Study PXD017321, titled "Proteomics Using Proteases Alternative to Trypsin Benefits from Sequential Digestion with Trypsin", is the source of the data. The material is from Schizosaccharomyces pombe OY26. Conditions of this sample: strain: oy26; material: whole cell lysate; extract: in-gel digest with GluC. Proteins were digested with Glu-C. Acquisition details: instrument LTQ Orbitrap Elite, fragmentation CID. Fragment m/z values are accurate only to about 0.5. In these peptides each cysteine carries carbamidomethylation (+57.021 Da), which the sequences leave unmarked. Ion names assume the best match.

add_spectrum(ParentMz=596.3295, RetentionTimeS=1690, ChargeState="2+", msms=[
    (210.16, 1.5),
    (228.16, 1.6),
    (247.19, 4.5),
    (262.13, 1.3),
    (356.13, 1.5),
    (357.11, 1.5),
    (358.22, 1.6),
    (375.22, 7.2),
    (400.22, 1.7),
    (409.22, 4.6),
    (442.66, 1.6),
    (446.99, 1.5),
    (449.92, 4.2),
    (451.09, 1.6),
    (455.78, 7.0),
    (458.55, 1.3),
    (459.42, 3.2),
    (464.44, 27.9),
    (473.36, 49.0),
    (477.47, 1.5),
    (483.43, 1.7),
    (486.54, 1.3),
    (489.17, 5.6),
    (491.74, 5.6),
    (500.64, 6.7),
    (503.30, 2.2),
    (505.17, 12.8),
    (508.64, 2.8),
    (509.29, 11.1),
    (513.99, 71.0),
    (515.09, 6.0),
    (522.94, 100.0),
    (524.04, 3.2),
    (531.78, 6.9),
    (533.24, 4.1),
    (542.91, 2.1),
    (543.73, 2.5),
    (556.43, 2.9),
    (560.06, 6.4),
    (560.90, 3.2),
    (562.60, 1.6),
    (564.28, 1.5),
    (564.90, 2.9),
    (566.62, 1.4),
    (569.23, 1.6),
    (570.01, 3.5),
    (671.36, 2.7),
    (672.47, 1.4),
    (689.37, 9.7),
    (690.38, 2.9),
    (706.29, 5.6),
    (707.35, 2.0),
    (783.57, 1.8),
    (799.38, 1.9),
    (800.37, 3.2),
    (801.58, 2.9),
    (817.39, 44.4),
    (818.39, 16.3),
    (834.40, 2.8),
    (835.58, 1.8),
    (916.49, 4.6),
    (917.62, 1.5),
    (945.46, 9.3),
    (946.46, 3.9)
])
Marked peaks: 247.19: y2 +VE, 375.22: y3 +K, 503.30: y4 +K, 489.17: b4, 689.37: b6 +VT, 817.39: b7 +K, 945.46: b8 +K, 473.36: b8^2+, 522.94: b9^2+ +V, 671.36: b6-18, 800.37: b7-17, 464.44: b8-18^2+, 513.99: b9-18^2+, 672.47: b6-18 isotope, 690.38: b6 isotope, 818.39: b7 isotope, 946.46: b8 isotope
Peptide: CTARVTKKVE
How sure: secure, 99%
Alternative assignments: -
Modified residues: only the fixed ones | Monoisotopic mass: 1190.6441 Da | Precursor error: +0.3 ppm | Matched intensity: 70% | Backbone bonds with an ion: 5 of 9 | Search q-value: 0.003 | Taxon: Schizosaccharomyces pombe